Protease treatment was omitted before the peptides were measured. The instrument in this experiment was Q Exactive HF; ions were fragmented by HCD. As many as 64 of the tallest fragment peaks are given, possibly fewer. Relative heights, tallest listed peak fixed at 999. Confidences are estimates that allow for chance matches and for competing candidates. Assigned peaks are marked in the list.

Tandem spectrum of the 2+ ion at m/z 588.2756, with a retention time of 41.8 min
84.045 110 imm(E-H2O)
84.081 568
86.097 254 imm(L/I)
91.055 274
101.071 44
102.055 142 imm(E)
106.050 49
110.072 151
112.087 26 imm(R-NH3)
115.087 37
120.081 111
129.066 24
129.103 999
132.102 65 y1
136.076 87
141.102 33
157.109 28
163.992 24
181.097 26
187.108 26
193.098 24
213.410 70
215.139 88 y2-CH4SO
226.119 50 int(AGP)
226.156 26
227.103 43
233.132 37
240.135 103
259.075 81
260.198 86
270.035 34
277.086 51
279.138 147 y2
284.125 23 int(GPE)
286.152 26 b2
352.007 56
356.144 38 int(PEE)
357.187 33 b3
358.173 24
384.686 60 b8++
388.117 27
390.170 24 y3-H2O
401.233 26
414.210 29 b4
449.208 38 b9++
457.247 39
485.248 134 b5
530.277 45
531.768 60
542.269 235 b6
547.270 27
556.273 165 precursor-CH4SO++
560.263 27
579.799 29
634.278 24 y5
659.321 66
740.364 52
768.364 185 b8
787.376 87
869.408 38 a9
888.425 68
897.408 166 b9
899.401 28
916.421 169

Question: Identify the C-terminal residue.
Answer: Leucine or isoleucine, L/I.

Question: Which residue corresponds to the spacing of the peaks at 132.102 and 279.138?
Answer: The step is 147.036; methionine (M) with oxidation has residue mass 147.035 and matches it.

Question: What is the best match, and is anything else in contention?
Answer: REAGAGPEEM[Oxidation]L (confident)

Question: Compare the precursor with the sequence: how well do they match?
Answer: The error is +6.6 ppm relative to the theoretical m/z of 588.2717.

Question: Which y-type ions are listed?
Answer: y1, y2 and y5.